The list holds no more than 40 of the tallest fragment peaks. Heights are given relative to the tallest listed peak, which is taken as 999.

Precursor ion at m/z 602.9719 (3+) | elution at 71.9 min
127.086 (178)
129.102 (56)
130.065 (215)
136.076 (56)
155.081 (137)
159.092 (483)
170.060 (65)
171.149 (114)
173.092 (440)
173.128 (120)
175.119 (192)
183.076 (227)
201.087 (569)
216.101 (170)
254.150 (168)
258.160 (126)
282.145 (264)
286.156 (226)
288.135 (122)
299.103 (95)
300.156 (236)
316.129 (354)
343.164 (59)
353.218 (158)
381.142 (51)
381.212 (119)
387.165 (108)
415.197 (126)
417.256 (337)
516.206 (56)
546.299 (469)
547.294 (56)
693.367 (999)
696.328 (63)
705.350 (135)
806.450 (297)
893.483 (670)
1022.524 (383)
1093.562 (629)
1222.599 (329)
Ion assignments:
  175.12 y1
  417.26 y2
  546.30 y3
  693.37 y4
  806.45 y5
  893.48 y6
  1022.52 y7
  1093.56 y8
  1222.60 y9
  201.09 b2
  300.16 b3
  183.08 b2-H2O
  282.15 b3-H2O
  381.21 b4-H2O
  696.33 b6-H2O
  173.09 a2
  258.16 int(VW-CO)
  286.16 int(VW)
  288.14 int(WE-CO)
  316.13 int(WE)
  387.17 int(WEA)
  415.20 int(VWE)
  516.21 int(WEAE)
  159.09 immonium W
Interpretation: EAVVWEAESLFEK(gg)R - high
Modified residues: a diglycine remnant of ubiquitin on K13 | Chemical formula: C81H123N21O26 | Calculated mass: 1805.8948 Da | Share of listed intensity explained: 81% | Backbone bonds with an ion: 11 of 13 | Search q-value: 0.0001 | Source protein: Nucleolar protein 6 (Nol6, Q8R5K4) | Location: 605-618 | Species: Mus musculus | Order not shown by the fragments: E1-A2, V4-W5

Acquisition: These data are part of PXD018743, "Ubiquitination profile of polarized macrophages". The origin of the sample is Mus musculus. Recorded for this sample: material: macrophages; treatment: interleukin-4; extract: K-ε-GG ubiquitin remnant peptide enrichment. The digest was prepared with trypsin. Instrument: Q Exactive; fragmentation: HCD.